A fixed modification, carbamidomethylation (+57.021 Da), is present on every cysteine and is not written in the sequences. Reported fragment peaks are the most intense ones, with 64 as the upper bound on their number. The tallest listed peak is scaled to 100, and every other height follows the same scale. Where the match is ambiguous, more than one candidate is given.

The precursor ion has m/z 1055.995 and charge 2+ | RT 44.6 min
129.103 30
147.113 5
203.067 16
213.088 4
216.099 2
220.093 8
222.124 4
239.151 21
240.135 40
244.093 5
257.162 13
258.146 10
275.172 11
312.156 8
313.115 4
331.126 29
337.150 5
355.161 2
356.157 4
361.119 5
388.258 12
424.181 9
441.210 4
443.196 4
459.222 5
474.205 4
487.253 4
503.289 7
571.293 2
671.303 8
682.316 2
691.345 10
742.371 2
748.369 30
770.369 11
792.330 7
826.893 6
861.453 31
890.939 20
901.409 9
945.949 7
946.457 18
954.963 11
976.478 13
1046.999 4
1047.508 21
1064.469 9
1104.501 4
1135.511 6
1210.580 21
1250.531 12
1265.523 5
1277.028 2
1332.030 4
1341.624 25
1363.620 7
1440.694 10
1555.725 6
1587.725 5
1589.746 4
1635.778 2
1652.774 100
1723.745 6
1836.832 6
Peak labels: 1652.77 is y(15), 861.45 is y(8), 129.10 is y(1)-H2O, 748.37 is y(7), 331.13 is b(3), 1341.62 is y(12), 1210.58 is y(11), 1047.51 is y(10), 890.94 is y(16)^2, 946.46 is y(17)-NH3^2, 203.07 is b(2), 257.16 is y(2)-H2O, 976.48 is y(9), 1250.53 is b(11), 388.26 is y(3), 770.37 is b(7), 954.96 is y(17)^2, 275.17 is y(2), 691.35 is y(6), 258.15 is y(2)-NH3, 1440.69 is y(13), 901.41 is b(8), 1064.47 is b(9), 312.16 is internal PDV, 671.30 is b(6), 1363.62 is b(12), 503.29 is y(4), 1555.73 is y(14), 826.89 is y(15)^2, 1836.83 is b(17), 1723.75 is b(16), 1135.51 is b(10), 361.12 is internal GGMD, 459.22 is b(4), 147.11 is y(1), 244.09 is internal DQ, 1047.00 is precursor-H2O^2, 313.12 is b(3)-H2O, 441.21 is b(4)-H2O, 213.09 is internal PD, 443.20 is internal PDVM, 682.32 is b(12)^2, 742.37 is a(7), 216.10 is internal DQ-CO
Call: SDQKPDVMYADIGGMDIQK
Match confidence: 0.99
Lower-ranked matches: none found
Modified residues: none
Chemical formula: C89H143N23O32S2
Calculated mass: 2109.9711 Da
Matched intensity: 80%
Bond coverage: 16 of 18
Protein: 26S proteasome regulatory subunit 6B (PSMC4, P43686)
Organism: Homo sapiens
Observed mass: 2109.975 Da
Residues the ladder does not order: S1-D2, G14-M15

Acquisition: Biological source: Homo sapiens. MS/MS fragmentation: HCD.